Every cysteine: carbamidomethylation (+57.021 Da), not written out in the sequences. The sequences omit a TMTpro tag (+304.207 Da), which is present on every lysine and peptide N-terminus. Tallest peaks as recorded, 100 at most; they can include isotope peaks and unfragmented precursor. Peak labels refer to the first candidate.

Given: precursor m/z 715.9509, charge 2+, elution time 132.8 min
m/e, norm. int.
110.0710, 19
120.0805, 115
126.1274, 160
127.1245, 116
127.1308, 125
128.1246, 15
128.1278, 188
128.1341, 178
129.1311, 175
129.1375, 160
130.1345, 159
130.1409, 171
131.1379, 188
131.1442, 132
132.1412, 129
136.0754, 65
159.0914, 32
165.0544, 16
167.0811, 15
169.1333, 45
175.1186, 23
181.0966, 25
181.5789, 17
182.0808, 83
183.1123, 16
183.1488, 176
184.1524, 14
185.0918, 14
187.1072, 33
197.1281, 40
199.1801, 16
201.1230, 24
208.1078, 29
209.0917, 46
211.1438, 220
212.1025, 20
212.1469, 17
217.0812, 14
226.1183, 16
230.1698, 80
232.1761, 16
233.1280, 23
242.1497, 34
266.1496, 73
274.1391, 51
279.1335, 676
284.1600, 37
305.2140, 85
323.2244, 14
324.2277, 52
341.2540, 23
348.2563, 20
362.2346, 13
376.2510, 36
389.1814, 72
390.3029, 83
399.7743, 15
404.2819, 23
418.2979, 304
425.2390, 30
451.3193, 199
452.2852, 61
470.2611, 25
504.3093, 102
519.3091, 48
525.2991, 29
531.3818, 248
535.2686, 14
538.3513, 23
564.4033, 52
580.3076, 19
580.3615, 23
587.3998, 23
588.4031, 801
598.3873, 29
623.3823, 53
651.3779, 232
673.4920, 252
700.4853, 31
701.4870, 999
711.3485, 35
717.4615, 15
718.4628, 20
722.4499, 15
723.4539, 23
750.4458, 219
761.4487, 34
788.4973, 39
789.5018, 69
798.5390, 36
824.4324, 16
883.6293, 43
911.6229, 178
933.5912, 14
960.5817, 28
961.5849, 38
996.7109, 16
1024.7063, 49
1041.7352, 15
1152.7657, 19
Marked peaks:
y1 +Y 182.0808
y2 +P 279.1335
b1 +L 418.2979
b2 +L 531.3818
b3 +G 588.4031
b4 +I 701.4870
b5 +P 798.5390
b6 +L 911.6229
b7 +L 1024.7063
b8 +Q 1152.7657
y3-18 389.1814
a1 390.3029
a4 673.4920
a6 883.6293
a7 996.7109
int. IP-28 183.1488
int. IP 211.1438
int. QP 226.1183
int. LQ 242.1497
int. IPL 324.2277
int. PLLQ 452.2852
Imm-Y 136.0754
tag ion 305.2140
reporter ion 126.1274
reporter ion 127.1245
reporter ion 127.1308
reporter ion 128.1246
reporter ion 128.1278
reporter ion 128.1341
reporter ion 129.1311
reporter ion 129.1375
reporter ion 130.1345
reporter ion 130.1409
reporter ion 131.1379
reporter ion 131.1442
reporter ion 132.1412
int. IP-28 M+1 184.1524
int. IP M+1 212.1469
Match: LLGIPLLQPY
Confidence in the match: almost certain
Other candidates: none found
Chemical formula: C64[13C]7H116N12[15N]2O16 | Mass error: +0.2 ppm | Bonds covered: 9 of 9 | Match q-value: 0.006 | From protein: Tubulin-specific chaperone cofactor E-like protein (Tbcel, Q8C5W3) | Taxon: Mus musculus | Measured neutral mass: 1429.887 Da | Specificity: one end was not made by the enzyme | Order taken from the database: none

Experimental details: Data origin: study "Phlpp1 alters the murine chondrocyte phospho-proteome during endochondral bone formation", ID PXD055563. The analysed material came from Mus musculus. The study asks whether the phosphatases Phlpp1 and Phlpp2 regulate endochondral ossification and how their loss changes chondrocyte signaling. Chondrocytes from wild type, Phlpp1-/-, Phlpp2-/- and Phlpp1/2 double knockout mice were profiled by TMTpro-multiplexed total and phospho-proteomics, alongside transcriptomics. Experimental condition: material: chondrocytes; extract: total protein (unenriched); fraction: 05. The protein sample was treated with trypsin for digestion. Data acquired on Orbitrap Fusion Lumos.